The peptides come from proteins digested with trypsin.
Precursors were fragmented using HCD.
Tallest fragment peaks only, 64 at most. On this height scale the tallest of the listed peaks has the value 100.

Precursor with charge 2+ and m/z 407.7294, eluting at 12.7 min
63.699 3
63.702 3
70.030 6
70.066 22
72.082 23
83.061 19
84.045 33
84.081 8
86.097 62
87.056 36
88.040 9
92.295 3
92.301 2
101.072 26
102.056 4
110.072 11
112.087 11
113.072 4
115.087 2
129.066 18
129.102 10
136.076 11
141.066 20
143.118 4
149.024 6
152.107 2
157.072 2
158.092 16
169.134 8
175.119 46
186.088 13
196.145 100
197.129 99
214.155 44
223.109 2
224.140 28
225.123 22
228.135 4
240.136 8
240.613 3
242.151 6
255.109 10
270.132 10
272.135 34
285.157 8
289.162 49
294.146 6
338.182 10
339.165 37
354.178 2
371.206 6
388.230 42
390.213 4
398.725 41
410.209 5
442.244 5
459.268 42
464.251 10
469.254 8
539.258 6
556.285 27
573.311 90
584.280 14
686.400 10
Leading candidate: QLNAVNR [confident, 99%]
Modifications: none
Formula: C33H59N13O11
Monoisotopic mass: 813.4457 Da
Share of listed intensity explained: 62%
Bonds covered: 6 of 6
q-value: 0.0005
Explained peaks: V immonium (72.08); Q-NH3 immonium (84.05); L/I immonium (86.10); N immonium (87.06); a1 (101.07); R-NH3 immonium (112.09); y1-NH3 (158.09); y1 (175.12); int NA (186.09); a2 (214.16); b2-H2O (224.14); b2-NH3 (225.12); int LN (228.14); b2 (242.15); y2-NH3 (272.14); int NAV (285.16); y2 (289.16); b3-H2O (338.18); b3-NH3 (339.17); y3-NH3 (371.21); y3 (388.23); precursor-H2O++ (398.73); y4-NH3 (442.24); y4 (459.27); y5-NH3 (556.29); y5 (573.31); y6 (686.40)